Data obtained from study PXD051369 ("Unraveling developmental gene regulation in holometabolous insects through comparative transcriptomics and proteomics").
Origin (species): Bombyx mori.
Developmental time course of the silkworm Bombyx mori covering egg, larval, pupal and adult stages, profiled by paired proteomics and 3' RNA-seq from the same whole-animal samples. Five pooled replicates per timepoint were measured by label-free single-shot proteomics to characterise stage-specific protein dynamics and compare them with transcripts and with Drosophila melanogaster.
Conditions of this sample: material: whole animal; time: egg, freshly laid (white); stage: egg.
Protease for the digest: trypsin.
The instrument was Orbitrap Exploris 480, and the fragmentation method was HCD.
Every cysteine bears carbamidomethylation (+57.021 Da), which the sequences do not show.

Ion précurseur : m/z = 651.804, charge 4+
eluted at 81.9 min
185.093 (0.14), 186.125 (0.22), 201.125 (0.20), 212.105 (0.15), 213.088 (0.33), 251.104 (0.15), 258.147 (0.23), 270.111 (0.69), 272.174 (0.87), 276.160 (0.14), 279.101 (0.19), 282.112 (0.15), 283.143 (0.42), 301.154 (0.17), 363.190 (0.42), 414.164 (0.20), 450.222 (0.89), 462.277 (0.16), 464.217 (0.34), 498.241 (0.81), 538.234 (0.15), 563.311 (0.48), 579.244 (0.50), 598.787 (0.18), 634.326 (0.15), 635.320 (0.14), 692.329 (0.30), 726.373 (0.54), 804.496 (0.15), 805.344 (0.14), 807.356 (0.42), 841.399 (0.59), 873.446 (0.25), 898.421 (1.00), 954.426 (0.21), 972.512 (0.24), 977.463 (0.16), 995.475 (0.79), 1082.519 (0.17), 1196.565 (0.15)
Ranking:
1) DGKYDLDFKNPDSNPGDYLSSEK [99%]
Mods: none
Elemental formula: C113H166N28O43
Theoretical neutral mass: 2603.1664 Da
Share of listed intensity explained: 82%
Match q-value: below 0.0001
Measured neutral mass: 2603.187 Da
Annotated peaks: 898.421 y8, 450.222 y4, 498.241 y9^2, 995.475 y9, 270.111 internal PGD, 841.399 y7, 726.373 y6, 579.244 b5, 563.311 y5, 363.190 y3, 283.143 b3-H2O, 807.356 b7, 464.217 b4, 213.088 internal PD, 692.329 b6, 258.147 y2-H2O, 186.125 internal GK, 954.426 b8, 414.164 internal NPDS, 201.125 internal LS, 279.101 internal YD, 598.787 b10^2, 301.154 b3, 1082.519 b9, 977.463 y9-H2O, 212.105 internal NP, 251.104 internal YD-CO, 1196.565 b10, 276.160 y2, 185.093 internal PD-CO